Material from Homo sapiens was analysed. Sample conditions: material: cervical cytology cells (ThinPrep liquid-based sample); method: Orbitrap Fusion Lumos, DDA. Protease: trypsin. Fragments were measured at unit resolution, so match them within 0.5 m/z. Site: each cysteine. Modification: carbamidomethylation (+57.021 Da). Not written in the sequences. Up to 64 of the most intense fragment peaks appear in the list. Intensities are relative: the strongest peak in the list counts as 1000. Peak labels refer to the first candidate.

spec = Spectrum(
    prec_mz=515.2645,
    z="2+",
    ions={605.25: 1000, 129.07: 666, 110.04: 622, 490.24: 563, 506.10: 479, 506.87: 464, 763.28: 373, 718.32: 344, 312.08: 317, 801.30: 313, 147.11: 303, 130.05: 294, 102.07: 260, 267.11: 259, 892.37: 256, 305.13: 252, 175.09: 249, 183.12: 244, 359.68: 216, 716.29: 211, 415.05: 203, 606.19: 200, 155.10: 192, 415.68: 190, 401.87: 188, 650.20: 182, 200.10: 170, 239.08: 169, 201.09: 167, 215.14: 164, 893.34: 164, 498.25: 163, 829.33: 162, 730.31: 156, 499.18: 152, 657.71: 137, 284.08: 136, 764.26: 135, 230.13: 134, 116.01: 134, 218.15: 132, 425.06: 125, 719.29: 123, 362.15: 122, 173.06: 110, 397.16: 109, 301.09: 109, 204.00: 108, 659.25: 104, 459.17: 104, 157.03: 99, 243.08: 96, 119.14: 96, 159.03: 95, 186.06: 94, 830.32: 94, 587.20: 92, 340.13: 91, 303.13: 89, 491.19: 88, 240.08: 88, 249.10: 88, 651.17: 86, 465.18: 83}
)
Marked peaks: [(147.11, "y1"), (218.15, "y2"), (305.13, "y3"), (490.24, "y5"), (605.25, "y6"), (303.13, "y6++"), (718.32, "y7"), (359.68, "y7++"), (183.12, "b2"), (312.08, "b3"), (425.06, "b4"), (129.07, "y1-H2O"), (200.10, "y2-H2O"), (155.10, "a2"), (284.08, "a3"), (397.16, "a4"), (506.10, "prec-H2O++"), (491.19, "y5 13C"), (606.19, "y6 13C"), (719.29, "y7 13C")]
Candidate: [Gln->pyro-Glu]-QAELDGKSAK
Confidence: 99%
Alternative assignments: -
PTMs: cyclisation to pyroglutamate on the N-terminus
Molecular formula: C43H72N12O17
Calculated mass: 1028.5138 Da
Error: +0.6 ppm
Backbone bonds with an ion: 7 of 9
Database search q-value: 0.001
Source protein: Desmoplakin (DSP, P15924)
Species: Homo sapiens
Neutral mass: 1028.514 Da
Residues the ladder does not order: Q1-A2, G6-K7